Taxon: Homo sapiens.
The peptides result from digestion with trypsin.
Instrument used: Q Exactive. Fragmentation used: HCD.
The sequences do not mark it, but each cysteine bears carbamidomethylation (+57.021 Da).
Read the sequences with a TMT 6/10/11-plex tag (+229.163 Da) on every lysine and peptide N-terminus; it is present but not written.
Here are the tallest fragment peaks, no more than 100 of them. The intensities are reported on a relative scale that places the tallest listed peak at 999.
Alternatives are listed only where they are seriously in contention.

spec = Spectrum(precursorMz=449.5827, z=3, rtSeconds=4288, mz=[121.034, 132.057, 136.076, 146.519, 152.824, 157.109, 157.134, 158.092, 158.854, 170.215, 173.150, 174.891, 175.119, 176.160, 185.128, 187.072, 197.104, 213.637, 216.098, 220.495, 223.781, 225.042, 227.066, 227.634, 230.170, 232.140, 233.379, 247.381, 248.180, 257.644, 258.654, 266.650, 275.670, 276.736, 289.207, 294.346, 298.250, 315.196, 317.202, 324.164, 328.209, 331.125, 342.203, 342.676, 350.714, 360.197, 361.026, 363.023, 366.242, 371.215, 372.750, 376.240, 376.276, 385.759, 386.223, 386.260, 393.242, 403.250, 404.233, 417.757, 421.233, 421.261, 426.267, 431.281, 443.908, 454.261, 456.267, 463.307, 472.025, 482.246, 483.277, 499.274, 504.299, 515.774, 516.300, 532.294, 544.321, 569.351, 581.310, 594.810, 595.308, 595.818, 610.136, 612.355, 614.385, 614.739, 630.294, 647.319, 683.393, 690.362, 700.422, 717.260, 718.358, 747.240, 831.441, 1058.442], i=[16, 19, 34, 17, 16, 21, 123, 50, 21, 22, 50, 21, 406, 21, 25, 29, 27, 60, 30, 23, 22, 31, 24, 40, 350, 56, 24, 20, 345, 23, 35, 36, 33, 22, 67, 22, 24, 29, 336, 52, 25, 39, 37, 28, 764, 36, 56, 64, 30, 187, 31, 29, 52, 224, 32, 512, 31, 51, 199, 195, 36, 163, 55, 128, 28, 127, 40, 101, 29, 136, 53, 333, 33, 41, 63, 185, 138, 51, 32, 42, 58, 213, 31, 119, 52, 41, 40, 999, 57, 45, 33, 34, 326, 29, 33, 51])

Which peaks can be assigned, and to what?
175.119 -> y1, 516.300 -> y4, 258.654 -> y4(2+), 315.196 -> y5(2+), 700.422 -> y6, 350.714 -> y6(2+), 515.774 -> y9(2+), 317.202 -> b1, 404.233 -> b2, 532.294 -> b3, 647.319 -> b4, 718.358 -> b5, 831.441 -> b6, 157.109 -> y1-H2O, 158.092 -> y1-NH3, 371.215 -> y3-NH3, 499.274 -> y4-NH3, 612.355 -> y5-NH3, 683.393 -> y6-NH3, 342.203 -> y6-NH3(2+), 386.223 -> b2-H2O, 630.294 -> b4-NH3, 289.207 -> a1, 376.240 -> a2, 504.299 -> a3, 690.362 -> a5, 443.908 -> p-NH3(3+), 157.134 -> int AL-CO, 185.128 -> int AL, 187.072 -> int DA, 216.098 -> int SQ, 331.125 -> int SQD, 230.170 -> whole tag

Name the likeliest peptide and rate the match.
* SSQDALQGRR: firm

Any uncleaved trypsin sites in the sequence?
1, C-terminal to R9.

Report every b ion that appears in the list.
b1, b2, b3, b4, b5 and b6.

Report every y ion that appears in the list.
y1, y4, y5, y6 and y9.